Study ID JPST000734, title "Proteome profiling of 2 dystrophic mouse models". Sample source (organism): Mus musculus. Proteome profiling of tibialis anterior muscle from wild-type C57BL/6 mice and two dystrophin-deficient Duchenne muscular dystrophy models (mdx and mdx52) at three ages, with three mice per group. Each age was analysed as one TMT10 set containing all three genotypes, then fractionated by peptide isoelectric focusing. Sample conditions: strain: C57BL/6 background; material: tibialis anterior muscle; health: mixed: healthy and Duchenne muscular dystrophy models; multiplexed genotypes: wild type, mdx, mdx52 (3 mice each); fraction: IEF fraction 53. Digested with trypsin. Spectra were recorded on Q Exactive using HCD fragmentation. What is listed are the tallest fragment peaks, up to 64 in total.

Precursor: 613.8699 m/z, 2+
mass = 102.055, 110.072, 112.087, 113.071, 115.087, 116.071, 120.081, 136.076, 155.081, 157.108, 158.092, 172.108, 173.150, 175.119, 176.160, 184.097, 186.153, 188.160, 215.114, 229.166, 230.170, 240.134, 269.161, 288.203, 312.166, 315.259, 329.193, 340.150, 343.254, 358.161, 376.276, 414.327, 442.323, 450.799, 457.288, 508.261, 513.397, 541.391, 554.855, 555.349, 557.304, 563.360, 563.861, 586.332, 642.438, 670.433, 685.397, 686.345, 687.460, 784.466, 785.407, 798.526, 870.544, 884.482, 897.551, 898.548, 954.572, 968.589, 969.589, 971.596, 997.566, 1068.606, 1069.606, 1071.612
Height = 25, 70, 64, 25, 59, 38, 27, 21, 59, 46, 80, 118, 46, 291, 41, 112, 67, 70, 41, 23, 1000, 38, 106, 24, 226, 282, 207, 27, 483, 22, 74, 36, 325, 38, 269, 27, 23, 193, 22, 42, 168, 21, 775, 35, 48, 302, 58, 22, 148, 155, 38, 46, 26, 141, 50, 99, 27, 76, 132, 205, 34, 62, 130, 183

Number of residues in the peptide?
A total of 8 residues.

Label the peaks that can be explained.
175.119  y1
329.193  y3
557.304  y4
686.345  y5
884.482  y7
343.254  b1
442.323  b2
541.391  b3
670.433  b4
898.548  b5
157.108  y1-H2O
158.092  y1-NH3
215.114  y2-NH3
312.166  y3-NH3
315.259  a1
414.327  a2
513.397  a3
642.438  a4
870.544  a5
102.055  imm(E)
112.087  imm(R-NH3)
230.170  whole tag

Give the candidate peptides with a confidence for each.
[TMT6plex]-IVVEK[Succinyl]PGR
Estimated probability: 90%

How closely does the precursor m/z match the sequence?
Theoretical m/z = 613.8689, thus error = +1.6 ppm.

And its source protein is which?
Titin (Ttn, A2ASS6), residues 13039 to 13046.

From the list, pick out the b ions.
b1, b2, b3, b4 and b5.

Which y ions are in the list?
y1, y3, y4, y5 and y7.